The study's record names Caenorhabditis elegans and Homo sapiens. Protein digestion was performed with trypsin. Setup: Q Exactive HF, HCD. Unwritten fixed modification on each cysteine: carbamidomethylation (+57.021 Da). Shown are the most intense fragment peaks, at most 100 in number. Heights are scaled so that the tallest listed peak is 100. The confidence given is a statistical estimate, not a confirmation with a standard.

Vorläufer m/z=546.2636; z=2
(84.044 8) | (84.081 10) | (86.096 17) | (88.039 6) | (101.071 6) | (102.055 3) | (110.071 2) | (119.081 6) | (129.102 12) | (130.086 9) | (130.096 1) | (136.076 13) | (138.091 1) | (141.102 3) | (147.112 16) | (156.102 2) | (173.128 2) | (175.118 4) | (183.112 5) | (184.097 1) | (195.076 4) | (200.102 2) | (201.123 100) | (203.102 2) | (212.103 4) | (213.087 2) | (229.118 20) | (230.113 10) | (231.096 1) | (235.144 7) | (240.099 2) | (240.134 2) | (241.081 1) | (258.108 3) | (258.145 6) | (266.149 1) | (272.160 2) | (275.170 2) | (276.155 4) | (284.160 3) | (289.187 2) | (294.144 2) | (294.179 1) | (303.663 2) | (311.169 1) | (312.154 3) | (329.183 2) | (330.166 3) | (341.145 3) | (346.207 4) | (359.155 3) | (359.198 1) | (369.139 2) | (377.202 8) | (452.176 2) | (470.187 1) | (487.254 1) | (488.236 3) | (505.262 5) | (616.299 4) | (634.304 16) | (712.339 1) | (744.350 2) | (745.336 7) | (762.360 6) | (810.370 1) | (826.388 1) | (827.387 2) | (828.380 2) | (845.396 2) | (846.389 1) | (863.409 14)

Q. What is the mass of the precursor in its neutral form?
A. In daltons, 1090.513, from (m/z − 1.00728) × 2.

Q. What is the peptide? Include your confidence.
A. DLTQEQTEK 99%

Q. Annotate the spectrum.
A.
  84.044 immonium E-H2O
  84.081 immonium K-NH3
  86.096 immonium L/I
  88.039 a1
  101.071 immonium Q
  102.055 immonium E
  129.102 y1-H2O
  130.086 y1-NH3
  147.112 y1
  201.123 a2
  203.102 internal-TE-CO
  212.103 internal-TQ-H2O
  213.087 internal-TE-H2O
  229.118 b2
  230.113 internal-TQ
  231.096 internal-TE
  240.099 internal-QE-H2O
  258.108 internal-QE
  258.145 y2-H2O
  276.155 y2
  312.154 b3-H2O
  330.166 b3
  341.145 internal-TQE-H2O
  359.155 internal-TQE
  377.202 y3
  487.254 y4-H2O
  488.236 y4-NH3
  505.262 y4
  616.299 y5-H2O
  634.304 y5
  744.350 y6-H2O
  745.336 y6-NH3
  762.360 y6
  845.396 y7-H2O
  846.389 y7-NH3
  863.409 y7

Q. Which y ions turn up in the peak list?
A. y1, y2, y3, y4, y5, y6 and y7.

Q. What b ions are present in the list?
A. b2 and b3.

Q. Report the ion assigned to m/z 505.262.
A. The ion observed at m/z 505.262 is y4. It represents the last 4 residues (QTEK), charge 1+.